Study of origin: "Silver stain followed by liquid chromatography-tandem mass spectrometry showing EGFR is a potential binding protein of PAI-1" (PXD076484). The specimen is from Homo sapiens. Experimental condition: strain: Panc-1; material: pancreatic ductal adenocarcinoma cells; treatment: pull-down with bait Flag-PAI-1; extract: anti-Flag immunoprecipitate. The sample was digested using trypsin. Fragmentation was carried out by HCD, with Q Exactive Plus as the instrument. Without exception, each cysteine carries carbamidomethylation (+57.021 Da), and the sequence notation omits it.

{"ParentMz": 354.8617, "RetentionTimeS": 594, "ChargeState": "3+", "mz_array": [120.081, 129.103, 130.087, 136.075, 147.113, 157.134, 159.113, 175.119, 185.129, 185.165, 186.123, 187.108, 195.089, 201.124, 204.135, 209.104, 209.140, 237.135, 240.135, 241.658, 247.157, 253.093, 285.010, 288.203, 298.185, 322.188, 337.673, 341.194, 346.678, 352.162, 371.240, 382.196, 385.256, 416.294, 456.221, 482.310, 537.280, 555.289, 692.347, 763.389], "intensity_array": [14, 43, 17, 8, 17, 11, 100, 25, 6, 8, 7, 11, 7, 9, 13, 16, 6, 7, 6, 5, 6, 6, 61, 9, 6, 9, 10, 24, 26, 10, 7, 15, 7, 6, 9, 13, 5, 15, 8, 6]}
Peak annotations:
m/z 147.113: y1+ +K
m/z 204.135: y2+ +G
m/z 341.194: y3+ +H
m/z 456.221: y4+ +D
m/z 555.289: y5+ +V
m/z 692.347: y6+ +H
m/z 346.678: y6++
m/z 763.389: y7+ +A
m/z 382.196: y7++
m/z 187.108: b2+ +SV
m/z 129.103: y1-H2O+
m/z 130.087: y1-NH3+
m/z 186.123: y2-H2O+
m/z 537.280: y5-H2O+
m/z 337.673: y6-H2O++
m/z 159.113: a2+
m/z 157.134: int(IA-CO)
m/z 185.129: int(IA)
m/z 195.089: int(HG)
m/z 209.104: int(AH)
m/z 209.140: int(HV-CO)
m/z 237.135: int(HV)
m/z 253.093: int(DH)
m/z 322.188: int(IAH)
m/z 352.162: int(HVD)
Peptide call: SVIAHVDHGK, probability 0.99
Theoretical neutral mass: 1061.5618 Da
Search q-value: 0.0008
Protein: Elongation factor 2 (EEF2, P13639)
Order taken from the database: S1-V2